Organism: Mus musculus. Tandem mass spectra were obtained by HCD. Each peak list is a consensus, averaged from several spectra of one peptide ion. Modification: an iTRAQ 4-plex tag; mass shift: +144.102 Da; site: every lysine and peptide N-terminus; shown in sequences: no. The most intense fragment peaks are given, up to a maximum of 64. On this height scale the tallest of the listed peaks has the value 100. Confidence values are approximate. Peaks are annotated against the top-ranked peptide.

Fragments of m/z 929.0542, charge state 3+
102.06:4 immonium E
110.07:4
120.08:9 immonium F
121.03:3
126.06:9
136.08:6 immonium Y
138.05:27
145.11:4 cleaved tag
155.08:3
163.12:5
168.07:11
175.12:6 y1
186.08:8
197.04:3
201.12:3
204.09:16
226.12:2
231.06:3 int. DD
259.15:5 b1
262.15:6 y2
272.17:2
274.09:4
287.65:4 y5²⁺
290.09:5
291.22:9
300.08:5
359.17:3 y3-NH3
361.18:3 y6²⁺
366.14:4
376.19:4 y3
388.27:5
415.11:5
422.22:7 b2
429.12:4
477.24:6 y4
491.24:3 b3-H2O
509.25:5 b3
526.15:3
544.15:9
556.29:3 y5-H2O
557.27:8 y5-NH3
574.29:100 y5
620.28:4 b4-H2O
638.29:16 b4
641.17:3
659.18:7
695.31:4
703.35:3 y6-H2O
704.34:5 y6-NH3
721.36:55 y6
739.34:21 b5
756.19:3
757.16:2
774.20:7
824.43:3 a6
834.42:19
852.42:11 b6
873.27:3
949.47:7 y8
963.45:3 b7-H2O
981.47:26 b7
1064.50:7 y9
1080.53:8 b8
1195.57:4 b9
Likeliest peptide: NYSETIEVDDS[Phospho]DEDDIFPTNSR (confidence 99%)
Theoretical neutral mass: 2784.1409 Da; Protein: Double-strand break repair protein MRE11 (Mre11, Q61216); Position in protein: 638-659; Species: Mus musculus; Order not shown by the fragments: D10-E13, D15-I16